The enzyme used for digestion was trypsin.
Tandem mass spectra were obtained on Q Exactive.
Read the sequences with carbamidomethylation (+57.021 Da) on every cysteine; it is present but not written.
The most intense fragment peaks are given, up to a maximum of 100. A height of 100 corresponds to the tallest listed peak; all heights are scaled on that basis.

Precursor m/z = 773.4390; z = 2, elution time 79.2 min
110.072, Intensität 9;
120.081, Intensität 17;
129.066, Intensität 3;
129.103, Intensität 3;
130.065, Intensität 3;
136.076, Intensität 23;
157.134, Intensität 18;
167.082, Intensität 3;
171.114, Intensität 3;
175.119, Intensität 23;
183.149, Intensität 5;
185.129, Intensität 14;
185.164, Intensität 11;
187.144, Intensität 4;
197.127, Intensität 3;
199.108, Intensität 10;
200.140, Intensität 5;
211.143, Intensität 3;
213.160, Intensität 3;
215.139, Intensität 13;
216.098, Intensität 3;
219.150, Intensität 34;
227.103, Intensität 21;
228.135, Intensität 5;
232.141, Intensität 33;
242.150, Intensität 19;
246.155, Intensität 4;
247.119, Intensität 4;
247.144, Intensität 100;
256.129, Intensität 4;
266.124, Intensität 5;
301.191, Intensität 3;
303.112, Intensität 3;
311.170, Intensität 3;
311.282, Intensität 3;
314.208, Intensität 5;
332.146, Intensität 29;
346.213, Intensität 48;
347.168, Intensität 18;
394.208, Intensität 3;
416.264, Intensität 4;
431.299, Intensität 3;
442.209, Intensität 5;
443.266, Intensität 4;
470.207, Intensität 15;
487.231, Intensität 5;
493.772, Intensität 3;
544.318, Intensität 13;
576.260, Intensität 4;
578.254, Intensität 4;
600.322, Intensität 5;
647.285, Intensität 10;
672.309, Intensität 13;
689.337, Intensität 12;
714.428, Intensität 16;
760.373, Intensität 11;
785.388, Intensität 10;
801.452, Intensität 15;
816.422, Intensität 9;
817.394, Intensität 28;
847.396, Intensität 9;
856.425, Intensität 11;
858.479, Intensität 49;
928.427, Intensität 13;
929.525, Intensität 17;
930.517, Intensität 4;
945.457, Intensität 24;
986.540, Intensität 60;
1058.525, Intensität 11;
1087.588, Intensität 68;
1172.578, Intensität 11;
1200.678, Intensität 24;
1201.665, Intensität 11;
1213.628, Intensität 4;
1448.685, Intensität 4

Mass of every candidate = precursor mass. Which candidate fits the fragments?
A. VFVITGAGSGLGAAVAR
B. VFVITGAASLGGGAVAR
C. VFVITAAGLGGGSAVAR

Answer: A, VFVITGAGSGLGAAVAR. For the b and y ions, the match counts are 15 for A, 12 for B and 10 for C.

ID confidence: 0.99
Ion assignments: 120.081: immonium F; 129.066: int GA; 171.114: int GL; 175.119: y_1+; 185.164: int VI-CO; 187.144: int IT-CO; 197.127: int IT-H2O; 213.160: int VI; 215.139: int IT; 216.098: int AGS; 219.150: a_2+; 228.135: int GLG; 242.150: int LGA; 246.155: y_2+; 247.144: b_2+; 314.208: int VIT; 346.213: b_3+; 416.264: y_4+; 493.772: y_12++; 544.318: y_6+; 714.428: y_8+; 801.452: y_9+; 858.479: y_10+; 929.525: y_11+; 986.540: y_12+; 1087.588: y_13+; 1200.678: y_14+; 1201.665: b_14+